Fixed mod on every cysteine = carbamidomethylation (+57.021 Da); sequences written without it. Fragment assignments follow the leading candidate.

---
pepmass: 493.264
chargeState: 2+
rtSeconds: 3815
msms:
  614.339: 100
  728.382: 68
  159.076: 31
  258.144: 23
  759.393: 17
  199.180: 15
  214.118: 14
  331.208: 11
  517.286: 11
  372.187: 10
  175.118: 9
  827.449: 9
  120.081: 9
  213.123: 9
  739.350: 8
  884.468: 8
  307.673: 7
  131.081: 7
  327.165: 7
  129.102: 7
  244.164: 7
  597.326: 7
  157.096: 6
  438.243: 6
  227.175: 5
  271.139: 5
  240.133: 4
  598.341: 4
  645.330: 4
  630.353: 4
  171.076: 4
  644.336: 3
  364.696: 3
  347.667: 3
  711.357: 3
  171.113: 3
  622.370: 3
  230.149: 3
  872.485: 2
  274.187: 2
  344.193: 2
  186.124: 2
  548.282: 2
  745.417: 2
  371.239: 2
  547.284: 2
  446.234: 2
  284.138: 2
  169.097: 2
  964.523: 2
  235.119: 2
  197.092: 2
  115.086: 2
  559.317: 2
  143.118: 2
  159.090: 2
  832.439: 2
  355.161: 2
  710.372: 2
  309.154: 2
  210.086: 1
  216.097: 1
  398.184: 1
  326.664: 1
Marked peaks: y1 +R 175.118, y2 +V 274.187, y3 +G 331.208, y4 +W 517.286, y5 +P 614.339, y5(2+) 307.673, y6 +N 728.382, y6(2+) 364.696, y7 +V 827.449, y8 +G 884.468, b2 +TG 159.076, b3 +V 258.144, b4 +N 372.187, y6-NH3 711.357, b3-H2O 240.133, b4-NH3 355.161, a2 131.081, a3 230.149, a4 344.193, GV-CO internal 129.102, GV internal 157.096, VN-CO internal 186.124, VN internal 214.118, GVN internal 271.139, PW internal 284.138, NPW internal 398.184, imm. W 159.090
Best hit: TGVNPWGVR
How sure: almost certain, 99%
Close rivals: nothing close
Mods: none; Formula: C44H68N14O12; Explained intensity: 70%; Cleavages seen: 8 of 8; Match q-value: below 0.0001; Precursor neutral mass: 984.513 Da
Probably mixed in: IIEAIAEAR (2+, m/z 493.29): b2 227.175, y4 446.234, y5 559.317, y6 630.353, y7 759.393, y8 872.485

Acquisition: Digestion: trypsin. Fragment spectra were generated by HCD and measured on Orbitrap Exploris 480.